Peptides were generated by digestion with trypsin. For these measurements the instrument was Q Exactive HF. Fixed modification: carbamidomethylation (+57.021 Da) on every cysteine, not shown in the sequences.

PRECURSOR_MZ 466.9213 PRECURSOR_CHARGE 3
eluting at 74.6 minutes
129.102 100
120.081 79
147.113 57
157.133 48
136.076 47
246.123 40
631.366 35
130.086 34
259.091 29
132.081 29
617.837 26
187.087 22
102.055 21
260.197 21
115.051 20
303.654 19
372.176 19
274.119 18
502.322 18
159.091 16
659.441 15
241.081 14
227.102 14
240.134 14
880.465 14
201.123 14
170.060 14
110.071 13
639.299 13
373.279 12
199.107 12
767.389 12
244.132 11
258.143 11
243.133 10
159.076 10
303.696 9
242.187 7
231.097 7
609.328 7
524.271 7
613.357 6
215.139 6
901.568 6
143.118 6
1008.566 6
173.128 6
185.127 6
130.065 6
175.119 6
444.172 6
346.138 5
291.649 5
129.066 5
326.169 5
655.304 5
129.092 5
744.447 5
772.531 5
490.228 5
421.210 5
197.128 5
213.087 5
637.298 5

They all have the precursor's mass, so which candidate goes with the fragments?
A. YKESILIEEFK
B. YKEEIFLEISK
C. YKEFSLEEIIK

Answer C: YKEFSLEEIIK. For the b and y ions, the match counts are 2 for A, 2 for B and 8 for C.

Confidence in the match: 0.99
Assignments:
mz,ion
147.113,y1
260.197,y2
373.279,y3
502.322,y4
631.366,y5
744.447,y6
421.210,b3
655.304,b5
129.102,y1-H2O
130.086,y1-NH3
242.187,y2-H2O
613.357,y5-H2O
637.298,b5-H2O
372.176,internal LEE
102.055,imm. E
120.081,imm. F
136.076,imm. Y
Probably mixed in: SWEEVPEKIKDTFEK/4 at m/z 466.99, with b2 274.119, y4 524.271, y5 639.299, y6 767.389, y8 1008.566